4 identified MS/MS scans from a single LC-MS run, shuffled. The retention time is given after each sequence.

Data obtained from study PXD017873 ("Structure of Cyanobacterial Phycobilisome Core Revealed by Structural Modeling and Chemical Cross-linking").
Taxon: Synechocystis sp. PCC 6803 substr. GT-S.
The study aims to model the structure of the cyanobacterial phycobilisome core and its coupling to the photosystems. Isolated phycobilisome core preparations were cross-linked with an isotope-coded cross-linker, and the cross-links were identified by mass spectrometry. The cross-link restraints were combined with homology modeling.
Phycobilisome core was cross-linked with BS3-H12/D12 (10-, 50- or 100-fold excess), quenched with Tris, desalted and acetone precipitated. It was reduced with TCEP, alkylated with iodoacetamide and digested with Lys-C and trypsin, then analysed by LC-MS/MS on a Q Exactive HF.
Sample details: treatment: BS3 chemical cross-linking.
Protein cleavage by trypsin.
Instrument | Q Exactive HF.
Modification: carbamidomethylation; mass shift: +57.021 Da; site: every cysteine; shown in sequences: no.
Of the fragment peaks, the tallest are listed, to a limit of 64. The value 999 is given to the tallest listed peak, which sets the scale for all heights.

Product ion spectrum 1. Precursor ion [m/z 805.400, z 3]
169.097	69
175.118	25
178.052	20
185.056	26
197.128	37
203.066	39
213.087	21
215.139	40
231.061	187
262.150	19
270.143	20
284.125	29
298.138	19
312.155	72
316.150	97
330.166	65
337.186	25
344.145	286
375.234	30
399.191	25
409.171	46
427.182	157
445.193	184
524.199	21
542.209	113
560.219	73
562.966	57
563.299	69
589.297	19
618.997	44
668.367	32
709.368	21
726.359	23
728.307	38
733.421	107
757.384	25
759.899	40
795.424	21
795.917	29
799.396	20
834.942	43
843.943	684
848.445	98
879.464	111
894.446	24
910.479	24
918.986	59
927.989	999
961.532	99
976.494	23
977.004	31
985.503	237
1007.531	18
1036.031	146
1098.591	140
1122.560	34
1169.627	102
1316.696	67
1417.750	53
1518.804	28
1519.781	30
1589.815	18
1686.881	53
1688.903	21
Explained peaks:
175.118 → y1
262.150 → y2
375.234 → y3
733.421 → y7
848.445 → y8
961.532 → y9
1098.591 → y10
1169.627 → y11
1316.696 → y12
1417.750 → y13
709.368 → y13^2
1518.804 → y14
759.899 → y14^2
1589.815 → y15
795.424 → y15^2
1686.881 → y16
843.943 → y16^2
879.464 → y17^2
927.989 → y18^2
985.503 → y19^2
1036.031 → y20^2
231.061 → b2
344.145 → b3
445.193 → b4
560.219 → b5
728.307 → b7
834.942 → y16-18^2
918.986 → y18-18^2
976.494 → y19-18^2
427.182 → b4-18
542.209 → b5-18
203.066 → a2
316.150 → a3
799.396 → precursor-18^3
169.097 → internal PA
197.128 → internal LT-18
213.087 → internal DP
215.139 → internal LT
270.143 → internal PAT
284.125 → internal DPA
312.155 → internal DLT-18
330.166 → internal DLT
337.186 → internal PAPA
589.297 → internal PATTFA
Candidate: DDLTDPAPATTFAHLDGTTVLSR
Probability: 0.99
tR = 62.7 min

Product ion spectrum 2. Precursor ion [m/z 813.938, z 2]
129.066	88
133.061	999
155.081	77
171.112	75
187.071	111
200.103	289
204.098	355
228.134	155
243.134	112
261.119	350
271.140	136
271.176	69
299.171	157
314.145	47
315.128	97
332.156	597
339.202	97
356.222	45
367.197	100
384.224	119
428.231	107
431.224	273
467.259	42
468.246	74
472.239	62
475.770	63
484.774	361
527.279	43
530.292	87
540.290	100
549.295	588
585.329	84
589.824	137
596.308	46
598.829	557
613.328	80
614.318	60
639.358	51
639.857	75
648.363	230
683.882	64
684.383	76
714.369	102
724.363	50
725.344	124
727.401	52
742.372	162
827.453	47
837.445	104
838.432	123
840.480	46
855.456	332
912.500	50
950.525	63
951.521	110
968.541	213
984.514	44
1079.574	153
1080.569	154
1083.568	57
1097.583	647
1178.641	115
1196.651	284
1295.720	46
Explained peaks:
133.061 → y1
204.098 → y2
261.119 → y3
332.156 → y4
431.224 → y5
530.292 → y6
200.103 → b2
271.140 → b3
384.224 → b4
613.328 → b6
742.372 → b7
855.456 → b8
968.541 → b9
1097.583 → b10
1196.651 → b11
1295.720 → b12
187.071 → y2-17
314.145 → y4-18
315.128 → y4-17
367.197 → b4-17
467.259 → b5-18
468.246 → b5-17
596.308 → b6-17
724.363 → b7-18
725.344 → b7-17
837.445 → b8-18
838.432 → b8-17
950.525 → b9-18
951.521 → b9-17
1079.574 → b10-18
1178.641 → b11-18
129.066 → internal AG
171.112 → internal VA
228.134 → internal VAG
243.134 → internal EL
299.171 → internal VAGA
472.239 → internal ITQE
1080.569 → b10-18+i
Candidate: QAAITQELLEVVAGAN
Probability: 0.99
tR = 82.5 min

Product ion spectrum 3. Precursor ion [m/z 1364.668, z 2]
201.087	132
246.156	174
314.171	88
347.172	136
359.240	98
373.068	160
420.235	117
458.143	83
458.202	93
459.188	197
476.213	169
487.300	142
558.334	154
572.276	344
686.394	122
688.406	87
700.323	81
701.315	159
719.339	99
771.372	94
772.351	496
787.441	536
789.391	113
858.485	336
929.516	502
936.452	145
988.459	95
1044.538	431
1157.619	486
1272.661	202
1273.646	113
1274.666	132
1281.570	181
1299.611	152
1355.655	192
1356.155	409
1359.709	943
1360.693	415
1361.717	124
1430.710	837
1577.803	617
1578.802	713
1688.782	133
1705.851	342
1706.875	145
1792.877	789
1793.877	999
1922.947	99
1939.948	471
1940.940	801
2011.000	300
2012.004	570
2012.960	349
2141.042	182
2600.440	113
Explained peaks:
246.156 → y2
359.240 → y3
487.300 → y4
558.334 → y5
686.394 → y6
787.441 → y7
858.485 → y8
929.516 → y9
1044.538 → y10
1157.619 → y11
1272.661 → y12
1359.709 → y13
1430.710 → y14
1577.803 → y15
1705.851 → y16
1792.877 → y17
1939.948 → y18
2011.000 → y19
347.172 → b3
476.213 → b4
789.391 → b7
936.452 → b8
1922.947 → y18-17
458.202 → b4-18
459.188 → b4-17
572.276 → b5-17
700.323 → b6-18
701.315 → b6-17
771.372 → b7-18
772.351 → b7-17
1281.570 → b11-17
1355.655 → precursor-18^2
1356.155 → precursor-17^2
201.087 → internal AE
314.171 → internal AEL
1578.802 → y15+i
1793.877 → y17+i
1940.940 → y18+i
2012.004 → y19+i
Candidate: QFAELEAFSQFASDLDAATQAQLAR
Probability: 0.99
tR = 93.9 min

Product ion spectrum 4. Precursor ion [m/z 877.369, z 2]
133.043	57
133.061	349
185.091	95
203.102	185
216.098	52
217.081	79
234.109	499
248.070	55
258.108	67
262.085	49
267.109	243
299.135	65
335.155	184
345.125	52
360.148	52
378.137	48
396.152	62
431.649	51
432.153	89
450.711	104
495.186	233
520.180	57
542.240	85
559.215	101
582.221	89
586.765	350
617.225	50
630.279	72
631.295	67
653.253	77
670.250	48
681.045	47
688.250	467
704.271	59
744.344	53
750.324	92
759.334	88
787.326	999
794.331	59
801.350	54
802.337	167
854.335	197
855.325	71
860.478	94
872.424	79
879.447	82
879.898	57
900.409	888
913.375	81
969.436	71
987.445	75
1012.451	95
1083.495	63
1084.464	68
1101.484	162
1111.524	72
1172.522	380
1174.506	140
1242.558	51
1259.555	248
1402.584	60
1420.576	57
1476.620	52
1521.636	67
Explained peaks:
133.061 → y1
234.109 → y2
335.155 → y3
495.186 → y4
582.221 → y5
653.253 → y6
854.335 → y8
267.109 → b2
396.152 → b3
559.215 → b4
688.250 → b5
787.326 → b6
900.409 → b7
450.711 → b7^2
987.445 → b8
1101.484 → b9
1172.522 → b10
586.765 → b10^2
1259.555 → b11
630.279 → b11^2
216.098 → y2-18
217.081 → y2-17
378.137 → b3-18
670.250 → b5-18
969.436 → b8-18
1084.464 → b9-17
542.240 → b9-18^2
802.337 → b14-18^2
759.334 → a6
185.091 → internal TT-18
203.102 → internal TT
248.070 → internal SC
262.085 → internal CT
133.043 → imm(C(cam))
Candidate: HEEYEVISNASCTTN
Probability: 0.99
tR = 36.5 min